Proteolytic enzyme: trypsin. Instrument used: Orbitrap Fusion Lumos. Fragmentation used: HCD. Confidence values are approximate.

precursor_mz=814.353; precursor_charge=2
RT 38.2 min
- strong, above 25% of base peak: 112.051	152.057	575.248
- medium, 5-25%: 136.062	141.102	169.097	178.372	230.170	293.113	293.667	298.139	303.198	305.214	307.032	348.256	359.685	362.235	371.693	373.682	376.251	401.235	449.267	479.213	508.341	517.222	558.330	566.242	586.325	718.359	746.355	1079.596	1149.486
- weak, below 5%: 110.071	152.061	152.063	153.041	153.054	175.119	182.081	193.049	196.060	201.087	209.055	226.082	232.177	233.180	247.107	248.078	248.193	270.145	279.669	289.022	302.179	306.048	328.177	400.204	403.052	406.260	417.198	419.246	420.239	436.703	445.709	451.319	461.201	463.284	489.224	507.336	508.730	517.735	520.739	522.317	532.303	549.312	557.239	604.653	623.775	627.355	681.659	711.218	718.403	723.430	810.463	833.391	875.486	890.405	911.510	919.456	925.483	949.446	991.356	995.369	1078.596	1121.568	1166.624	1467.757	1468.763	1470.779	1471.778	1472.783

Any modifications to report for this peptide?
Yep: a TMTpro tag on the N-terminus and carbamidomethylation on C4.

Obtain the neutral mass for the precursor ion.
Mass (neutral) 1626.691 Da, computed as (m/z − 1.00728) × 2.

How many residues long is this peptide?
The peptide is 13 residues long.

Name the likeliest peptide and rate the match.
[TMTpro]-GSHC[Carbamidomethyl]SGSGDPAEY
Probability correct: 99%

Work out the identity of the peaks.
110.071 H immonium
182.081 y1
293.113 y2-18
298.139 int PAE
305.214 intact tag
362.235 b1
436.703 b6-18^2
445.709 b6^2
449.267 b2
461.201 y4-18
479.213 y4
489.224 b7^2
508.730 b8-18^2
517.735 b8^2
558.330 a3
566.242 b9-18^2
575.248 b9^2
586.325 b3
623.775 b10^2
718.359 a4
746.355 b4
833.391 b5
890.405 b6
1149.486 b9

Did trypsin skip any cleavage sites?
Zero missed sites.

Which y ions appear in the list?
y1 and y4.

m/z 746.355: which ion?
m/z: 746.355 | Ion: b4 | Description: the first 4 residues (GSHC), charge 1+

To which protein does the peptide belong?
Prelamin-A/C (Lmna, P48678), residues 569 to 581 (shared; other genes: 1).